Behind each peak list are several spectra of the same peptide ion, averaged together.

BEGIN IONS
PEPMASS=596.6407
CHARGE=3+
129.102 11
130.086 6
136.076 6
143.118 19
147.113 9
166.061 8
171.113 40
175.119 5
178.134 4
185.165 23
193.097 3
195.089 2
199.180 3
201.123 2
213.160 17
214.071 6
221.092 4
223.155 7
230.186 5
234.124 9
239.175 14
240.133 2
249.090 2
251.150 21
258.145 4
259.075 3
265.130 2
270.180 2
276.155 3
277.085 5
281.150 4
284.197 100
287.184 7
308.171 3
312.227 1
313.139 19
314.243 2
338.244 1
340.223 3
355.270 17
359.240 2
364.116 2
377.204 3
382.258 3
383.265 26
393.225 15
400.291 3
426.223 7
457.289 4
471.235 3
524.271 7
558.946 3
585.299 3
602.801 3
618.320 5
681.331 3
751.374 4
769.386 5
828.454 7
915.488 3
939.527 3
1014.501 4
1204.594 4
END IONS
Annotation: 147.11 y1 +K, 276.16 y2 +E, 377.20 y3 +T, 524.27 y4 +F, 1204.59 y10, 602.80 y10²⁺, 769.39 y13²⁺ +GYL, 558.95 y14³⁺ +H, 251.15 b2 +LH, 308.17 b3 +G, 471.24 b4 +Y, 129.10 y1-H2O, 130.09 y1-NH3, 258.15 y2-H2O, 223.16 a2, 136.08 immonium Y
Best match: LHGYLPSRQPN(deam)FTEK
Estimated confidence: confident
Elemental formula: C81H122N22O24
Bonds covered: 9 of 14
Protein: Pyruvate dehydrogenase E1 component (aceE, P0AFG8)
Order not shown by the fragments: P6-N11

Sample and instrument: This sample is of Escherichia coli origin. Fragmentation | HCD.